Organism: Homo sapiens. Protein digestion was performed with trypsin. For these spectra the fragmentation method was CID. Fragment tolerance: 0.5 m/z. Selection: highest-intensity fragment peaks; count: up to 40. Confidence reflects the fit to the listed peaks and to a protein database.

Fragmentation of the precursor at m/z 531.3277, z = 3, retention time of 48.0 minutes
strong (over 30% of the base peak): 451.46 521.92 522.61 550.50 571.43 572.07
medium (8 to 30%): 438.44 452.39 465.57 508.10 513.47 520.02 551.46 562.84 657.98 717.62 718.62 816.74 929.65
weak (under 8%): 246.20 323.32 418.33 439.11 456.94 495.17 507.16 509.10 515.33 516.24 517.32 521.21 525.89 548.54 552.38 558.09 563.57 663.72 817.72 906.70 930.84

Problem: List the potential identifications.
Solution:
1. (tmtpro)-LANNPDIVK(tmtpro) (0.90)
2. (tmtpro)-LPGQDNLVK(tmtpro) (0.05)
Different peptides fit this precursor.

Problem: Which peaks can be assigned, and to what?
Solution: 521.92 b7²⁺ | 550.50 y2 | 451.46 y1 | 571.43 b8²⁺ | 465.57 b6²⁺ | 551.46 y2 iso1 | 717.62 b4 | 438.44 y5²⁺ | 452.39 y1 iso1 | 929.65 b6 | 718.62 b4 iso1 | 930.84 b6 iso1 | 663.72 y3 | 418.33 b1

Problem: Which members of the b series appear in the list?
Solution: b1, b4, b6, b7 and b8.

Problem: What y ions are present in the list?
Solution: y1, y2, y3 and y5.